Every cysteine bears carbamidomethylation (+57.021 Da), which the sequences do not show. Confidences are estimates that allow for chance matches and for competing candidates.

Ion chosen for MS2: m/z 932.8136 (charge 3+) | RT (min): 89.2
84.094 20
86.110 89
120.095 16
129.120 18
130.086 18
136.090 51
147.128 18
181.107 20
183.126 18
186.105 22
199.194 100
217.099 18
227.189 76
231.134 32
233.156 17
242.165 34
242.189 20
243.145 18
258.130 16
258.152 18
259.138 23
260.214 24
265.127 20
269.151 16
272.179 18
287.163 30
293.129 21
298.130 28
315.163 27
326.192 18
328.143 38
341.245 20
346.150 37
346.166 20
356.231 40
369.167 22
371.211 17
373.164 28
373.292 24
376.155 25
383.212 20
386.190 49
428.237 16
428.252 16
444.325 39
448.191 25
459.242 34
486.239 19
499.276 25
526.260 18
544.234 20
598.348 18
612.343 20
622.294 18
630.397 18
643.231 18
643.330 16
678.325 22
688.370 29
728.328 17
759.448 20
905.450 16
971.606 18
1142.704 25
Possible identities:
#1 LLEFNADTPTM[Oxidation]LYETAVIQWALLK: 90%
Chemical formula: C130H202N28O38S; Precursor error: -9.5 ppm; Bond coverage: 6 of 23; Precursor neutral mass: 2795.419 Da; Order taken from the database: L1-E3, F4-A6, D7-E14, T15-Q19, L22-K24
Matched peaks: 356.231 = b3, 444.325 = y4, 688.370 = b6, 1142.704 = y10, 373.292 = y3, 242.189 = y2-H2O, 630.397 = y5, 130.086 = y1-NH3, 371.211 = y6-NH3++

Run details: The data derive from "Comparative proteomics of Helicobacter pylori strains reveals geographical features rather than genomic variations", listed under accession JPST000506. Sample details: organism: Helicobacter pylori. Proteolytic enzyme: trypsin.